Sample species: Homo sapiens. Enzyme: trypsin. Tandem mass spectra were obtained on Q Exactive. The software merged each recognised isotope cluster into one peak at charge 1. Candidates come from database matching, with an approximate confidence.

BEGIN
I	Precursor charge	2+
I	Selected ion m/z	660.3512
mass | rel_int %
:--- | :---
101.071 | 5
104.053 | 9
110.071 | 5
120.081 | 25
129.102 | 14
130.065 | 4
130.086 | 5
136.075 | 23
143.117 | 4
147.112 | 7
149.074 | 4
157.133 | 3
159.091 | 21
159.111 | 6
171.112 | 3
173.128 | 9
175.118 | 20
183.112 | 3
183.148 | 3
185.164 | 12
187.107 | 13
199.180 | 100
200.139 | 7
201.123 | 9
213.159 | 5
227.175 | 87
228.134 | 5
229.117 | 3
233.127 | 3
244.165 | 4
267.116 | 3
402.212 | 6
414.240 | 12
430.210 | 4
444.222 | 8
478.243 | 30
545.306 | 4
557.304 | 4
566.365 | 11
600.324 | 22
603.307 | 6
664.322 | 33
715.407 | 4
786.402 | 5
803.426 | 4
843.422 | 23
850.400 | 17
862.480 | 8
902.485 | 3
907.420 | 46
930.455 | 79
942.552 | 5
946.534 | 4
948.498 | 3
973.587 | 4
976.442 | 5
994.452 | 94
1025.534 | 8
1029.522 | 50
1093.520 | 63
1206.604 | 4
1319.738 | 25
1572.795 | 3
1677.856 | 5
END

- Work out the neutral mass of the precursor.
  1318.688 Da, found by subtracting 1.00728 from the m/z and multiplying the difference by 2.

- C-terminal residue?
  That is arginine (R).

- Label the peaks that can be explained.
  199.18 a2; 994.45 y8; 227.18 b2; 930.46 y8-64; 1093.52 y9; 1029.52 y9-64; 907.42 y7; 664.32 y5; 478.24 y4; 843.42 y7-64; 600.32 y5-64; 159.09 immonium W; 175.12 y1; 850.40 y6; 187.11 internal VS; 185.16 internal LV-28; 104.05 immonium M; 159.11 internal VS-28; 213.16 internal LV; 786.40 y6-64; 976.44 y8-18; 430.21 internal VSGW; 1206.60 y10

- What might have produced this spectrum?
  LLVSGWWGM(ox)VR
Probability correct: 0.99

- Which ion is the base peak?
  Ion: a2. m/z: 199.180. Corresponds to the first 2 residues (LL), charge 1+, minus CO.